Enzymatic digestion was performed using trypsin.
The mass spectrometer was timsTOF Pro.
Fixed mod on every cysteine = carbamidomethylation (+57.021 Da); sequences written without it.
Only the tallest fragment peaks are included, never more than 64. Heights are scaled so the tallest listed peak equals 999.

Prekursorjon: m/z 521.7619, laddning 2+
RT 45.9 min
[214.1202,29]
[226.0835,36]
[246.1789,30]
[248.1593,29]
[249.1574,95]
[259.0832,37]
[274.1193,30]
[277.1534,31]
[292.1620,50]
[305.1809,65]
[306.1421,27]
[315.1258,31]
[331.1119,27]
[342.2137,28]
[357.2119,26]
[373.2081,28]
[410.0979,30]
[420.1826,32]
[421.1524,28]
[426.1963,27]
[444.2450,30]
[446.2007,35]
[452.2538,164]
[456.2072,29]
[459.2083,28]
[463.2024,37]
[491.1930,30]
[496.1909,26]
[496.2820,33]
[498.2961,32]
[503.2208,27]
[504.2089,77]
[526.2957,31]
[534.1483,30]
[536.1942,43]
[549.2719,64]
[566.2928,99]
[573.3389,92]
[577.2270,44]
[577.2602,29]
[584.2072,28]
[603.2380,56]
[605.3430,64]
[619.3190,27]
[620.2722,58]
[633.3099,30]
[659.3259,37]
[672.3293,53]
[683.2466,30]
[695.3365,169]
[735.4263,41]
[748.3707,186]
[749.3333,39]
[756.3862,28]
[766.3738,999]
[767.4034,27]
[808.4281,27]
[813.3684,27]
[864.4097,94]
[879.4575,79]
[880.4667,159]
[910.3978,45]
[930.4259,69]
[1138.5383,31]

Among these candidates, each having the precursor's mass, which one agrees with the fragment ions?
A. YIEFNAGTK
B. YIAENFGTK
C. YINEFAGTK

B - YIAENFGTK.

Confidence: very high
Fragment ions:
248.1593: y2
305.1809: y3
452.2538: y4
566.2928: y5
695.3365: y6
766.3738: y7
879.4575: y8
277.1534: b2
549.2719: y5-NH3
748.3707: y7-H2O
249.1574: a2
306.1421: int. FGT